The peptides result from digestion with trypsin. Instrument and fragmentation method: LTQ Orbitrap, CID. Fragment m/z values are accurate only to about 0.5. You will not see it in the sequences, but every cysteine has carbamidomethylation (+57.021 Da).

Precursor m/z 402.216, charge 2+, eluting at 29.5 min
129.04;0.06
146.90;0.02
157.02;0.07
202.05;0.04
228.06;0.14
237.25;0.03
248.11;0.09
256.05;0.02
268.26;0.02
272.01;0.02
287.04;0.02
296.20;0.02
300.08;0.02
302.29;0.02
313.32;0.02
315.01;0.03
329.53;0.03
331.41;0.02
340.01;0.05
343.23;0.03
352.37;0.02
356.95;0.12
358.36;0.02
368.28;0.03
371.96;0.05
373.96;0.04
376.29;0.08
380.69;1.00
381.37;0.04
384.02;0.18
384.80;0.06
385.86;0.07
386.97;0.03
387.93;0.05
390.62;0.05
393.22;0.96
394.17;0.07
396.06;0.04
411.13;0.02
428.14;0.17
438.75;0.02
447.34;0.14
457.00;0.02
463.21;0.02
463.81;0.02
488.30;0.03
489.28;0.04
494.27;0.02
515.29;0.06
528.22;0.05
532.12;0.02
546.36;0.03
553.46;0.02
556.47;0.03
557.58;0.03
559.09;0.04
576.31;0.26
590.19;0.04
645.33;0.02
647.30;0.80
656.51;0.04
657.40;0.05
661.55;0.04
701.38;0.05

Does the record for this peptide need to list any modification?
Yes, the peptide bears carbamylation on the N-terminus.

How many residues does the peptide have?
Length: 7 residues.

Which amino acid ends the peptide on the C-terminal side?
Lysine, i.e. K.

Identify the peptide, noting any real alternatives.
(+43.01)-LAEAQTK, 0.85

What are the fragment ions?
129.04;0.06 unknown
146.90;0.02 unknown
157.02;0.07 b(1)
202.05;0.04 unknown
228.06;0.14 b(2)
237.25;0.03 unknown
248.11;0.09 y(2)
256.05;0.02 unknown
268.26;0.02 unknown
272.01;0.02 unknown
287.04;0.02 unknown
296.20;0.02 unknown
300.08;0.02 unknown
302.29;0.02 unknown
313.32;0.02 unknown
315.01;0.03 unknown
329.53;0.03 unknown
331.41;0.02 unknown
340.01;0.05 unknown
343.23;0.03 unknown
352.37;0.02 unknown
356.95;0.12 b(3)
358.36;0.02 unknown
368.28;0.03 unknown
371.96;0.05 unknown
373.96;0.04 unknown
376.29;0.08 y(3)
380.69;1.00 unknown
381.37;0.04 unknown
384.02;0.18 unknown
384.80;0.06 unknown
385.86;0.07 unknown
386.97;0.03 unknown
387.93;0.05 unknown
390.62;0.05 unknown
393.22;0.96 precursor-H2O++
394.17;0.07 unknown
396.06;0.04 unknown
411.13;0.02 unknown
428.14;0.17 b(4)
438.75;0.02 unknown
447.34;0.14 y(4)
457.00;0.02 unknown
463.21;0.02 unknown
463.81;0.02 unknown
488.30;0.03 unknown
489.28;0.04 unknown
494.27;0.02 unknown
515.29;0.06 unknown
528.22;0.05 unknown
532.12;0.02 unknown
546.36;0.03 unknown
553.46;0.02 unknown
556.47;0.03 unknown
557.58;0.03 unknown
559.09;0.04 unknown
576.31;0.26 y(5)
590.19;0.04 unknown
645.33;0.02 unknown
647.30;0.80 y(6)
656.51;0.04 unknown
657.40;0.05 b(6)
661.55;0.04 unknown
701.38;0.05 unknown

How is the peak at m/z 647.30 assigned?
mz=647.30; ion=y(6); description=the last 6 residues (AEAQTK), charge 1+

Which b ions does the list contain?
b1, b2, b3, b4 and b6.